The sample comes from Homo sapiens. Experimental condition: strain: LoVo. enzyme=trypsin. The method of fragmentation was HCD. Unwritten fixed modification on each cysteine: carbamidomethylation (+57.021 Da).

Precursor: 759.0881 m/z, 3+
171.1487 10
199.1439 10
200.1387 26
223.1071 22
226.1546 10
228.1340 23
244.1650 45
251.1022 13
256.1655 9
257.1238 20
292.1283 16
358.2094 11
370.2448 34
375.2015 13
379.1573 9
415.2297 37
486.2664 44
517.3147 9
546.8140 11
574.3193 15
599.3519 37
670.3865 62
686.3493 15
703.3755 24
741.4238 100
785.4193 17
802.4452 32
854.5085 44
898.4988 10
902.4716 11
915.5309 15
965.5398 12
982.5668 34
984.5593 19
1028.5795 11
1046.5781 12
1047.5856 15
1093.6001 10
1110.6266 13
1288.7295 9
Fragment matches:
| m/z | ion |
|---|---|
| 244.1650 | y2 |
| 358.2094 | y3 |
| 415.2297 | y4 |
| 486.2664 | y5 |
| 599.3519 | y6 |
| 670.3865 | y7 |
| 741.4238 | y8 |
| 854.5085 | y9 |
| 982.5668 | y10 |
| 1110.6266 | y11 |
| 370.2448 | b3 |
| 517.3147 | b4 |
| 703.3755 | b6 |
| 802.4452 | b7 |
| 915.5309 | b8 |
| 226.1546 | y2-18 |
| 965.5398 | y10-17 |
| 1093.6001 | y11-17 |
| 686.3493 | b6-17 |
| 785.4193 | b7-17 |
| 898.4988 | b8-17 |
| 984.5593 | b9-18 |
| 223.1071 | internal-SY-28 |
| 251.1022 | internal-SY |
| 256.1655 | internal-LAA |
| 257.1238 | internal-QQ |
| 292.1283 | internal-YQ |
Best hit: (carb)-VVKFGEVISYQQLAALAGNPK
ID confidence: 0.98
PTMs: carbamylation on the N-terminus; Monoisotopic mass: 2274.2372 Da; Error: +2.3 ppm; Intensity explained: 80%; Source protein: Methylated-DNA--protein-cysteine methyltransferase (MGMT, P16455); Position in protein: 105-125; Protein's organism: Homo sapiens; Measured neutral mass: 2274.242 Da; Order not shown by the fragments: V1-K3, G5-E6, S9-Y10, P20-K21